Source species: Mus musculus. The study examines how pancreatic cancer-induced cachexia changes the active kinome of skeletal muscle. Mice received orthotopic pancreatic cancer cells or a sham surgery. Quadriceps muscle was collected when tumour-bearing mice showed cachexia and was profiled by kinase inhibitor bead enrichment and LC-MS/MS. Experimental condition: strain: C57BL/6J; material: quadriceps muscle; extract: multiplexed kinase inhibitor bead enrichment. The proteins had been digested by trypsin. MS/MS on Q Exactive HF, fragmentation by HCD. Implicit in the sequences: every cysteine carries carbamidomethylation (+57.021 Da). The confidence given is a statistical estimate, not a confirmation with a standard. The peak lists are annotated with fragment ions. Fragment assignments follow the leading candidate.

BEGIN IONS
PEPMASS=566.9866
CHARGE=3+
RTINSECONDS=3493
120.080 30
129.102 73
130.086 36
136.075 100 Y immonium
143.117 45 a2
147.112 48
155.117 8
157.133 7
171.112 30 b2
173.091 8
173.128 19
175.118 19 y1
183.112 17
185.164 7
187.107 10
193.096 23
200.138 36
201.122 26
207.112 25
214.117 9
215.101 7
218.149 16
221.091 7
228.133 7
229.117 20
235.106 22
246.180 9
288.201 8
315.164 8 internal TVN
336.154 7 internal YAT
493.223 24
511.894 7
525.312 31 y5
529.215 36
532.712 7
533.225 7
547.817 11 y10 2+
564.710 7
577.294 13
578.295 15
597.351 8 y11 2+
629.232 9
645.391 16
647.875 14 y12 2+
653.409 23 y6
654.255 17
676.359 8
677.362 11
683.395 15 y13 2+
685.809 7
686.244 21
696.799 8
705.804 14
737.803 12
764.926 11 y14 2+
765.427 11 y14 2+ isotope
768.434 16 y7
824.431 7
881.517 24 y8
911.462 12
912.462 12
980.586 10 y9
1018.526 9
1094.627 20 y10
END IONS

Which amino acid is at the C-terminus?
Arginine, written R.

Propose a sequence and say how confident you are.
VAYATVNVLDKPGPVR
ID confidence: secure, 99%

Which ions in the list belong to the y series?
y1, y5, y6, y7, y8, y9, y10, y11, y12, y13 and y14.

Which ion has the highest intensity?
m/z 136.075 is assigned as Y immonium, that is, the immonium ion of tyrosine.

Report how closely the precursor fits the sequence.
The deviation from the calculated m/z of 566.9894 is -5.0 ppm.

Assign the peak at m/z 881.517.
mz=881.517; ion=y8; description=the last 8 residues (LDKPGPVR), charge 1+